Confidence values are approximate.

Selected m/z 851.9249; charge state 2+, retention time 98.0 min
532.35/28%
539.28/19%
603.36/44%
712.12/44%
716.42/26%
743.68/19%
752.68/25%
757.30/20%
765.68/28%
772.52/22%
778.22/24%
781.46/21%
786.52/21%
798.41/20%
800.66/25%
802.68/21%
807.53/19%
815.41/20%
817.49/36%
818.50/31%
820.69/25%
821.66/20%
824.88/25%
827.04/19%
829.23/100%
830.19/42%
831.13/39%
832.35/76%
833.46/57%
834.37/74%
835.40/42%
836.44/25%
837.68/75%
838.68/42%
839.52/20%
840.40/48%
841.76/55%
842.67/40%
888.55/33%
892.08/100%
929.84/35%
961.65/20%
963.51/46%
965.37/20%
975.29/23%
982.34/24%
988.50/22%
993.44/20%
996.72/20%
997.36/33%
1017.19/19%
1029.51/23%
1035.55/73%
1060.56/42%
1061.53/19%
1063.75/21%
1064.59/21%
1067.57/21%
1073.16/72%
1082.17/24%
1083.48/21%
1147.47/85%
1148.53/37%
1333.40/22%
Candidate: VVGNWSGDATLAEVER, probability 0.99
Precursor mass error: +1.8 ppm | Intensity explained: 20% | Bonds covered: 8 of 15 | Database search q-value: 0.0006 | Observed mass: 1701.835 Da | Order taken from the database: V2-W5, G7-D8, E13-R16
Assigned peaks: {"y4": 532.35, "b5-NH3": 539.28, "y5": 603.36, "y6": 716.42, "b8-NH3": 798.41, "y15^2": 802.68, "b8": 815.41, "y7": 817.49, "y8": 888.55, "y10": 1060.56, "y10 isotope": 1061.53, "b11-NH3": 1083.48, "y11": 1147.47, "y11 isotope": 1148.53}

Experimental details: Digestion was done with trypsin. Instrument: LTQ Orbitrap (fragmentation by CID). Expect fragment mass errors of up to 0.5 m/z.